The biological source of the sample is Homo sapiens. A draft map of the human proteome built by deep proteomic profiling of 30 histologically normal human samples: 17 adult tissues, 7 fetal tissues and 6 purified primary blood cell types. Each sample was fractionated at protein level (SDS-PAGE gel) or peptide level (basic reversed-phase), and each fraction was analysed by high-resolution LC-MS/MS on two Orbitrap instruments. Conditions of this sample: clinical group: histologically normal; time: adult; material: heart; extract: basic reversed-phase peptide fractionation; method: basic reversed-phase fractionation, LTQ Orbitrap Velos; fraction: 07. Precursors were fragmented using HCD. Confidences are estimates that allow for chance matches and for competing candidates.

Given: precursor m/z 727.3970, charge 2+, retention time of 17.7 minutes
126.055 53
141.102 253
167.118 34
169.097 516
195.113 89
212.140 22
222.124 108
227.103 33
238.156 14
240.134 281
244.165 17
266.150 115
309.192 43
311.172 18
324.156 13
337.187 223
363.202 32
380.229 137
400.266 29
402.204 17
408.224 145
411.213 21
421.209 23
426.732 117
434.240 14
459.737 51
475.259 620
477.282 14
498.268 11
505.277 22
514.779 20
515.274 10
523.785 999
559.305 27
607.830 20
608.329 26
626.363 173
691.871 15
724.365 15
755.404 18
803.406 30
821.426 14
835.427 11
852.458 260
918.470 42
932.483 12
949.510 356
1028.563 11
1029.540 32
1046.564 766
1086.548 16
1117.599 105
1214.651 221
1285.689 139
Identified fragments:
- 244.165: y2 +PK
- 400.266: y3 +R
- 626.363: y5 +PE
- 755.404: y6 +E
- 852.458: y7 +P
- 426.732: y7++
- 949.510: y8 +P
- 475.259: y8++
- 1046.564: y9 +P
- 523.785: y9++
- 1117.599: y10 +A
- 559.305: y10++
- 1214.651: y11 +P
- 607.830: y11++
- 1285.689: y12 +A
- 691.871: y13++ +P
- 169.097: b2 +AP
- 240.134: b3 +A
- 337.187: b4 +P
- 408.224: b5 +A
- 505.277: b6 +P
- 835.427: y7-NH3
- 932.483: y8-NH3
- 1029.540: y9-NH3
- 514.779: y9-H2O++
- 515.274: y9-NH3++
- 222.124: b3-H2O
- 141.102: a2
- 212.140: a3
- 309.192: a4
- 380.229: a5
- 477.282: a6
- 167.118: internal PP-CO
- 195.113: internal PP
- 227.103: internal PE
- 266.150: internal PAP
- 324.156: internal PPE
- 363.202: internal PAPP
- 421.209: internal PPPE
- 434.240: internal PAPAP
- 608.329: y11++ isotope
Ranking:
* APAPAPPPEPERPK (confident)
Molecular formula: C66H104N18O19
Monoisotopic mass: 1452.7725 Da
Taxon: Homo sapiens